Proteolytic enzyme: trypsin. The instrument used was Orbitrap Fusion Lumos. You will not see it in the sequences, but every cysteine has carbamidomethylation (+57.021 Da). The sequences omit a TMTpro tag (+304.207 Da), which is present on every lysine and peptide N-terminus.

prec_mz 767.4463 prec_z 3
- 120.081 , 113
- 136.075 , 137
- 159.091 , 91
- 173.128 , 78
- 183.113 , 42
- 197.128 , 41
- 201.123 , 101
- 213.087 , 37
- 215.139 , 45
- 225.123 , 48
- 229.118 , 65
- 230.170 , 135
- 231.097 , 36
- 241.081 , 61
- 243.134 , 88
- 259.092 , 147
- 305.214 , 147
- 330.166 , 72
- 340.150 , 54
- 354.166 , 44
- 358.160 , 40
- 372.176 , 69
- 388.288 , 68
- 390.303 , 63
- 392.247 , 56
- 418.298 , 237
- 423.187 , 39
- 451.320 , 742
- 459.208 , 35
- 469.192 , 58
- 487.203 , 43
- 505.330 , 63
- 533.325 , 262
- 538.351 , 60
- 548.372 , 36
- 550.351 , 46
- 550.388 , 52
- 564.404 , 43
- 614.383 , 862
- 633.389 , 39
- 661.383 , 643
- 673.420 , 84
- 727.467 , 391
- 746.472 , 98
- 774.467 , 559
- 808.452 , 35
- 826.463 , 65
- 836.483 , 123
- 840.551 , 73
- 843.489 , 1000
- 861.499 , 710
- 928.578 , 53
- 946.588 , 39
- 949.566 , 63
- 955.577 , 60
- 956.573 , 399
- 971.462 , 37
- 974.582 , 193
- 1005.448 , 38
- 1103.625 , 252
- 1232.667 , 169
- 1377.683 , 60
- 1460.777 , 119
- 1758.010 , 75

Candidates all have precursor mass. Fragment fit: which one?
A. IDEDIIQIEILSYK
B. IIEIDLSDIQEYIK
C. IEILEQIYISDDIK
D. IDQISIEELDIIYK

Answer D: IDQISIEELDIIYK. The b and y ion matches total 4 for A, 4 for B, 3 for C and 14 for D.

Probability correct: 99%
Annotated peaks: 451.320 y1; 614.383 y2; 727.467 y3; 840.551 y4; 955.577 y5; 418.298 b1; 533.325 b2; 661.383 b3; 774.467 b4; 861.499 b5; 974.582 b6; 1103.625 b7; 1232.667 b8; 1460.777 b10; 843.489 b5-H2O; 956.573 b6-H2O; 390.303 a1; 505.330 a2; 633.389 a3; 746.472 a4; 946.588 a6; 173.128 int. IS-CO; 183.113 int. IS-H2O; 201.123 int. IS; 215.139 int. IE-CO; 225.123 int. IE-H2O; 229.118 int. LD; 231.097 int. EE-CO; 241.081 int. EE-H2O; 243.134 int. IE; 259.092 int. EE; 330.166 int. SIE; 340.150 int. ELD-H2O; 354.166 int. IEE-H2O; 358.160 int. ELD; 372.176 int. IEE; 459.208 int. SIEE; 487.203 int. EELD; 136.075 immonium Y; 305.214 cleaved tag